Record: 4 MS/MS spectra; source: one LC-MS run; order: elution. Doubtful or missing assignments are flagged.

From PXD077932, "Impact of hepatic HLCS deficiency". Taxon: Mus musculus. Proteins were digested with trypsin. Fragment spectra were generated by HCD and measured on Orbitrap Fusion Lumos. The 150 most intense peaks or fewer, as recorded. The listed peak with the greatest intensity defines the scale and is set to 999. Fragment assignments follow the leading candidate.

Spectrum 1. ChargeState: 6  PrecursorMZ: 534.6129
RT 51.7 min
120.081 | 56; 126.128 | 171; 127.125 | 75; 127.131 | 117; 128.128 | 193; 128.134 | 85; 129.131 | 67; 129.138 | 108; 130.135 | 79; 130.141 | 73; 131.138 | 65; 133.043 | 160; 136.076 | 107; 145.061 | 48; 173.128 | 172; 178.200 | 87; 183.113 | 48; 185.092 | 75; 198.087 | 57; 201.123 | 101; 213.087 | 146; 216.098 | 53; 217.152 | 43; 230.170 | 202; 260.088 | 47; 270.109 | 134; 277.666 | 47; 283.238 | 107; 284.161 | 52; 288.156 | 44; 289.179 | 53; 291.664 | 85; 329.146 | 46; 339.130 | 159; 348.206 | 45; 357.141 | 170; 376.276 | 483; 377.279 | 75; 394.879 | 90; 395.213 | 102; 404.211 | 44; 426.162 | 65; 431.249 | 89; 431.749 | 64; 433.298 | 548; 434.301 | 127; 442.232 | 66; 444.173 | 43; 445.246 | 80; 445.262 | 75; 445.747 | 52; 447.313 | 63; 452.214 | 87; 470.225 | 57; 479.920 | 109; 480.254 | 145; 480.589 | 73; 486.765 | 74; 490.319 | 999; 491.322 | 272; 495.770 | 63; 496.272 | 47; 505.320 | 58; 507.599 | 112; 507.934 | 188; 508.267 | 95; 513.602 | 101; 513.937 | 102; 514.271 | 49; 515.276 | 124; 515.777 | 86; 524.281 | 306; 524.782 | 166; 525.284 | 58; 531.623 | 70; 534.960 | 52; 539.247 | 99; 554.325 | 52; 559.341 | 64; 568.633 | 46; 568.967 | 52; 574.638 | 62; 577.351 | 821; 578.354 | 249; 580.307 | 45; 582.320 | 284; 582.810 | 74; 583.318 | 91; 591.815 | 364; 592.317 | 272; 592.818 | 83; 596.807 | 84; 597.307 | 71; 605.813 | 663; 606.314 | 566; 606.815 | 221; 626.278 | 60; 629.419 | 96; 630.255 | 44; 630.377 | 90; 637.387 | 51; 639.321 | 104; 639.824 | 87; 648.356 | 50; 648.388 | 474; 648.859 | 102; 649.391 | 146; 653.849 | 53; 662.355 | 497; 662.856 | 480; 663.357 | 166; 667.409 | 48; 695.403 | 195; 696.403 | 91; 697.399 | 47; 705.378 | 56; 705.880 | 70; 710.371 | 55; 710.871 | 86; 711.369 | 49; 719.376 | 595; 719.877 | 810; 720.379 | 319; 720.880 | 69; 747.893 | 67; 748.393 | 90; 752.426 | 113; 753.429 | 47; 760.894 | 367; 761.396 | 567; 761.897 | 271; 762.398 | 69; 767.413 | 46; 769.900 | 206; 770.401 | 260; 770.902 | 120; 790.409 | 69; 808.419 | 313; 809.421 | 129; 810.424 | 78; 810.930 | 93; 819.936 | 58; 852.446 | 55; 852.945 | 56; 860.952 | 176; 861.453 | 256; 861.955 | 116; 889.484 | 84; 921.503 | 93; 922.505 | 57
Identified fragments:
ion	m/z
y1	376.276
y2	433.298
y2(2+)	217.152
y3	490.319
y4	577.351
y4(2+)	289.179
y5	648.388
y6	808.419
y7	921.503
y11(2+)	639.321
b2	445.262
b3	582.320
b3(2+)	291.664
b4	695.403
b4(2+)	348.206
b5	752.426
b6	889.484
b6(2+)	445.246
b7(2+)	495.770
b8(2+)	524.281
b9(2+)	605.813
b9(3+)	404.211
b10(2+)	662.355
b11(2+)	719.376
b11(3+)	479.920
b12(2+)	769.900
b12(3+)	513.602
b14(3+)	580.307
y4-18	559.341
y5-18	630.377
y6-18	790.409
b7-18(2+)	486.765
b8-18(2+)	515.276
b9-18(2+)	596.807
b11-18(2+)	710.371
b12-18(2+)	760.894
b14-18(2+)	860.952
a3	554.325
a4	667.409
int. GS	145.061
int. TV-28	173.128
int. TV-18	183.113
int. SP	185.092
int. NT-18	198.087
int. TV	201.123
int. PD	213.087
int. NT	216.098
int. DGS	260.088
int. PDG	270.109
int. VSP	284.161
int. TVS	288.156
int. SPDG	357.141
int. PDGSL	470.225
int. PDGSLC[+57.0215]	630.255
imm(C(cam))	133.043
imm(Y)	136.076
tag ion	230.170
tag reporter	126.128
tag reporter	127.125
tag reporter	127.131
tag reporter	128.128
tag reporter	128.134
tag reporter	129.131
tag reporter	129.138
tag reporter	130.135
tag reporter	130.141
tag reporter	131.138
y1+i	377.279
y2+i	434.301
b6(2+)+i	445.747
b11(3+)+i	480.254
b11(3+)+2i	480.589
y3+i	491.322
b7(2+)+i	496.272
b12(3+)+i	513.937
b12(3+)+2i	514.271
b8-18(2+)+i	515.777
b8(2+)+i	524.782
b8(2+)+2i	525.284
y4+i	578.354
b3+i	583.318
b9-18(2+)+i	597.307
b9(2+)+i	606.314
b9(2+)+2i	606.815
y11(2+)+i	639.824
y5+i	649.391
b10(2+)+i	662.856
b10(2+)+2i	663.357
b4+i	696.403
b11-18(2+)+i	710.871
b11-18(2+)+2i	711.369
b11(2+)+i	719.877
b11(2+)+2i	720.379
b11(2+)+3i	720.880
b5+i	753.429
b12-18(2+)+i	761.396
b12-18(2+)+2i	761.897
b12-18(2+)+3i	762.398
b12(2+)+i	770.401
b12(2+)+2i	770.902
y6+i	809.421
y6+2i	810.424
b14-18(2+)+i	861.453
b14-18(2+)+2i	861.955
y7+i	922.505
Ranked matches: {"[+229.1629]-TNHIGHTGYLNTVTVSPDGSLC[+57.0215]ASGGK[+229.1629] selected as M+1": "99%"}
Modified residues: a TMT 6/10/11-plex tag on the N-terminus, carbamidomethylation on C22 and a TMT 6/10/11-plex tag on K27; Calculated monoisotopic mass: 3200.6290 Da; Protein match: Small ribosomal subunit protein RACK1 (Rack1, P68040); Protein's organism: Mus musculus; Precursor neutral mass: 3201.634 Da (M+1 peak)

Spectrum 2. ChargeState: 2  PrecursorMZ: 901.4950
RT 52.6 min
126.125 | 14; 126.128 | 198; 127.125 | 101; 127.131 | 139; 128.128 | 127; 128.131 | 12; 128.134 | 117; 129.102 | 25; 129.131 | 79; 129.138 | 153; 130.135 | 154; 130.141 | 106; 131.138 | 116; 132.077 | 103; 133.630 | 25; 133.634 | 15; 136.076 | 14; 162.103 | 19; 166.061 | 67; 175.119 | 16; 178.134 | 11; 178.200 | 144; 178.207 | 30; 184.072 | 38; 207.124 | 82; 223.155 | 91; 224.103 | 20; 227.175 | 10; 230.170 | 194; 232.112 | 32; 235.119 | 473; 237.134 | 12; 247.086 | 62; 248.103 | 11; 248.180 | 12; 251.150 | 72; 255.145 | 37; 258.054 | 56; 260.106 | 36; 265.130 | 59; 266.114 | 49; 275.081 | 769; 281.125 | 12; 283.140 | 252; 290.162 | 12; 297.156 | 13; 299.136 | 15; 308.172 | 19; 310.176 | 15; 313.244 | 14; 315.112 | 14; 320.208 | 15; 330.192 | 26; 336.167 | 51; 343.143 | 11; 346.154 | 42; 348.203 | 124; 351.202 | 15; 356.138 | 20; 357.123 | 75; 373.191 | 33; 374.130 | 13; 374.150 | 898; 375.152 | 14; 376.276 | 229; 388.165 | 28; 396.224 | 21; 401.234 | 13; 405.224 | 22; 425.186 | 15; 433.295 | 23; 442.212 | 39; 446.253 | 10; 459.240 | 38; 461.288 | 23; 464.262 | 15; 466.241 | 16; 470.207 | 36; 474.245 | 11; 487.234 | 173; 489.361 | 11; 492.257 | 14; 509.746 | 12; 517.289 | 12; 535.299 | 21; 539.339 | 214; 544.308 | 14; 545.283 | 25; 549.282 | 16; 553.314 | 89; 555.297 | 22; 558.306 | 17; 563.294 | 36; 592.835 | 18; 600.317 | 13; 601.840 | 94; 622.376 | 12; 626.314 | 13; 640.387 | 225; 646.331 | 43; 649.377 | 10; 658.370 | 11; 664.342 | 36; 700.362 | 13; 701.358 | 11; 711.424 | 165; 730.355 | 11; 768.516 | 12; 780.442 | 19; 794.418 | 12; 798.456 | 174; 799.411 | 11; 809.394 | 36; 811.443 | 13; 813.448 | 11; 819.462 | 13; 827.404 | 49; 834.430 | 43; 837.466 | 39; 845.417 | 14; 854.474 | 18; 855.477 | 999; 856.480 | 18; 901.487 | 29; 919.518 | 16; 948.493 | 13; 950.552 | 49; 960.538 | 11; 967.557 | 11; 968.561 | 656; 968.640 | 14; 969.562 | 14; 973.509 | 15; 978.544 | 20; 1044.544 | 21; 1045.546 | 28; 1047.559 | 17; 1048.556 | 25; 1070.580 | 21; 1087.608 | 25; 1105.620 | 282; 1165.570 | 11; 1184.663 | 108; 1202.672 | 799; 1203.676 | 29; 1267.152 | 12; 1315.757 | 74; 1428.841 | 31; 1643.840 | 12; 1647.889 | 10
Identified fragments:
ion	m/z
y1	376.276
y2	539.339
y3	640.387
y4	711.424
y5	798.456
y6	855.477
y7	968.561
y8	1105.620
y8(2+)	553.314
y9	1202.672
y9(2+)	601.840
y10	1315.757
y11	1428.841
b2	275.081
b3	374.150
b4	487.234
b5	600.317
b7	834.430
y3-18	622.376
y5-18	780.442
y6-18	837.466
y7-18	950.552
y8-18	1087.608
y8-18(2+)	544.308
y9-18	1184.663
y9-18(2+)	592.835
y10-18(2+)	649.377
b2-17	258.054
b3-18	356.138
b3-17	357.123
b4-17	470.207
a2	247.086
a3	346.154
a4	459.240
int. PH-28	207.124
int. HI-28	223.155
int. IL	227.175
int. C[+57.0215]V-28	232.112
int. PH	235.119
int. HI	251.150
int. C[+57.0215]V	260.106
int. HIG	308.172
int. LPH	348.203
int. C[+57.0215]VI	373.191
int. PHIG	405.224
int. ILPH	461.288
int. PHIGS	492.257
int. PHIGSA	563.294
imm(Y)	136.076
tag ion	230.170
tag reporter	126.125
tag reporter	126.128
tag reporter	127.125
tag reporter	127.131
tag reporter	128.128
tag reporter	128.131
tag reporter	128.134
tag reporter	129.131
tag reporter	129.138
tag reporter	130.135
tag reporter	130.141
tag reporter	131.138
b3+i	375.152
y6+i	856.480
y7+i	969.562
y9+i	1203.676
Ranked matches: {"NC[+57.0215]VILPHIGSATYK[+229.1629]": "99%"}
Modified residues: carbamidomethylation on C2 and a TMT 6/10/11-plex tag on K14; Calculated monoisotopic mass: 1800.9759 Da; Error: -0.3 ppm; Protein match: Glyoxylate reductase/hydroxypyruvate reductase (Grhpr, Q91Z53); Protein's organism: Mus musculus; Precursor neutral mass: 1800.975 Da

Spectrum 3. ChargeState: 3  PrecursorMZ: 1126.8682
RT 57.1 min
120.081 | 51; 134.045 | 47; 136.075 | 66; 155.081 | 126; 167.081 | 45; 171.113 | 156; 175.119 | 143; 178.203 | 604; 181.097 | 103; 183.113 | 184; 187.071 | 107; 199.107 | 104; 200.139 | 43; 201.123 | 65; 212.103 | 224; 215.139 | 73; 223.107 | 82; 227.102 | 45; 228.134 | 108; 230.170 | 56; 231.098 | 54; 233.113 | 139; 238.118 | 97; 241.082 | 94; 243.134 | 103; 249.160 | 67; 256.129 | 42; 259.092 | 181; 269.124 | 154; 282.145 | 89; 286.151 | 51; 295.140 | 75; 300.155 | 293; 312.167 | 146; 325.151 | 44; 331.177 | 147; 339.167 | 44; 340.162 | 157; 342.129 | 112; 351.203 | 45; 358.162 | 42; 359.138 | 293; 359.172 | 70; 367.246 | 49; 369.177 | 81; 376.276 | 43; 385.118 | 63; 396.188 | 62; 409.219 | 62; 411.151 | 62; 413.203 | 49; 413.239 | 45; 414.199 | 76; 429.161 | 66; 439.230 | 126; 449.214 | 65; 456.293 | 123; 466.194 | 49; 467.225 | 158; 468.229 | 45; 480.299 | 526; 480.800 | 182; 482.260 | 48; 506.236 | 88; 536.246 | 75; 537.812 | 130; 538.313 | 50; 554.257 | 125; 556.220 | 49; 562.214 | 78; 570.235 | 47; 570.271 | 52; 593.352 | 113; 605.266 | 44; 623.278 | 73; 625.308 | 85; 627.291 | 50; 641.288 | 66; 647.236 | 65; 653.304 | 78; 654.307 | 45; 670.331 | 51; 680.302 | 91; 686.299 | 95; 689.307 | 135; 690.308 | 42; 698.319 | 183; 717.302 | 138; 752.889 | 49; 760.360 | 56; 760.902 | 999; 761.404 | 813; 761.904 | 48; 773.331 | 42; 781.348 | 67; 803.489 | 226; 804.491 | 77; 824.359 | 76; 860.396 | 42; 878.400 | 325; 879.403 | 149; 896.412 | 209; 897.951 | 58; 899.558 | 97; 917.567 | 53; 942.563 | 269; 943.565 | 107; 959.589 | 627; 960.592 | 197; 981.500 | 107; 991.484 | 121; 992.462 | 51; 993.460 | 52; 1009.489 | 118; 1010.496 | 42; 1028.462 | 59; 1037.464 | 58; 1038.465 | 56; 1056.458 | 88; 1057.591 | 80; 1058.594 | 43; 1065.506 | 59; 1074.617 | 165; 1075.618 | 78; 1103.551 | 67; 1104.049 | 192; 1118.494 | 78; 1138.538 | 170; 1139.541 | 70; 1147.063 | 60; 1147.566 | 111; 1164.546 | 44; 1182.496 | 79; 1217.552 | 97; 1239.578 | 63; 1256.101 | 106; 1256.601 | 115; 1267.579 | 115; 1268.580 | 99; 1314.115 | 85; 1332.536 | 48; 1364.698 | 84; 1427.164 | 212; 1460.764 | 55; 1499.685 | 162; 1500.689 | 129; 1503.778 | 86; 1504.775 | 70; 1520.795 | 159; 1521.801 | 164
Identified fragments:
ion	m/z
y1	175.119
y4	456.293
y5	593.352
y8	959.589
y8(2+)	480.299
y9	1074.617
y9(2+)	537.812
y13	1520.795
y13(2+)	760.902
y20(2+)	1103.551
y21(2+)	1147.063
y23(2+)	1256.101
b2	171.113
b3	300.155
b4	413.239
y8-17	942.563
y9-17	1057.591
y13-17	1503.778
b3-18	282.145
int. PED	342.129
int. PIR	367.246
int. PSVE	413.203
int. GELN	414.199
int. PEDS	429.161
int. PYADD	562.214
int. PEDSMS	647.236
imm(Y)	136.075
y8(2+)+i	480.800
y9(2+)+i	538.313
y13(2+)+i	761.404
y13(2+)+2i	761.904
y8-17+i	943.565
y8+i	960.592
y9-17+i	1058.594
y9+i	1075.618
y21(2+)+i	1147.566
y23(2+)+i	1256.601
y13-17+i	1504.775
y13+i	1521.801
Ranked matches: {"IGELNPEDSMSPSVEASDPYADDPIRHPALR": "90%"}
Modified residues: none; Calculated monoisotopic mass: 3377.5834 Da; Error: -0.2 ppm; Protein match: Sulfite oxidase, mitochondrial (Suox, Q8R086); Protein's organism: Mus musculus; Precursor neutral mass: 3377.583 Da

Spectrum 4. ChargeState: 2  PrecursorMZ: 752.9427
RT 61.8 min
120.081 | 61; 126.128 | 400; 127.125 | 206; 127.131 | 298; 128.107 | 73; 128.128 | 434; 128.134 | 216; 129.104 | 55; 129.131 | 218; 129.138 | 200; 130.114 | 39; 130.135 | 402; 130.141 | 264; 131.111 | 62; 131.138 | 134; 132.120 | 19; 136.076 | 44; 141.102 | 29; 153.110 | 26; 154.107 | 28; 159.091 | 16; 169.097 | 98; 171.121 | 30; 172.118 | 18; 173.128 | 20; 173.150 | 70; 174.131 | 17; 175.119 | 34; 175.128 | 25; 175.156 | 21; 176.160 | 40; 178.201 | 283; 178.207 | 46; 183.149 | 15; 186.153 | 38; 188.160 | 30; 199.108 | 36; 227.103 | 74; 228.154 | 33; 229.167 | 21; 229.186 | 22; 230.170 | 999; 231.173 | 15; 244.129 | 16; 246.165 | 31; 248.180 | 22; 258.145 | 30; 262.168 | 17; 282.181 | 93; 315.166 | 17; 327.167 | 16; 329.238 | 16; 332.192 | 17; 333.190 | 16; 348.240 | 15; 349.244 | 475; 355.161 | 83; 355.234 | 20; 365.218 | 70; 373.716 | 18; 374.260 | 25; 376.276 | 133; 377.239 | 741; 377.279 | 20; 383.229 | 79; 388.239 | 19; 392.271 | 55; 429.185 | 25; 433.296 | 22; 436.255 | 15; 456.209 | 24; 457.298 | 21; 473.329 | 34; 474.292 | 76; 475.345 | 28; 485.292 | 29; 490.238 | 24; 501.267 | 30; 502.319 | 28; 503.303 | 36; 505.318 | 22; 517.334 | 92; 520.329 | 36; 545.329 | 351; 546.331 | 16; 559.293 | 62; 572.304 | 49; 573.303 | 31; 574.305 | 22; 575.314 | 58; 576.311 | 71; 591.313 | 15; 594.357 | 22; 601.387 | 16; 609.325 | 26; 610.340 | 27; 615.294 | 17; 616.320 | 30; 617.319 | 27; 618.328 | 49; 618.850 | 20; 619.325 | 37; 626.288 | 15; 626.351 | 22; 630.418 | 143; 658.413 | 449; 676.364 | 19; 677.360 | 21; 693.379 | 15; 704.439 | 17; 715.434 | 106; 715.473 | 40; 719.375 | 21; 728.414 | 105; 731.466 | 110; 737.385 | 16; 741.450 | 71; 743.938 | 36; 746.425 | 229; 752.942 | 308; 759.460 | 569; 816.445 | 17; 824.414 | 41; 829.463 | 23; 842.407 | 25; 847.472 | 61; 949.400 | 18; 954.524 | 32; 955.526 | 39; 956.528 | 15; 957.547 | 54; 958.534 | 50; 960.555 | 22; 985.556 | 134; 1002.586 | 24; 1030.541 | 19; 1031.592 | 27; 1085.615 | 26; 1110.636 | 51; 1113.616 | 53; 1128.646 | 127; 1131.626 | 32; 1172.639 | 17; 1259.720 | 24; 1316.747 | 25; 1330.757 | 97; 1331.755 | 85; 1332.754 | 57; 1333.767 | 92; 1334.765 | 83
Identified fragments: none
Ranked matches: unknown
Precursor neutral mass: 1503.871 Da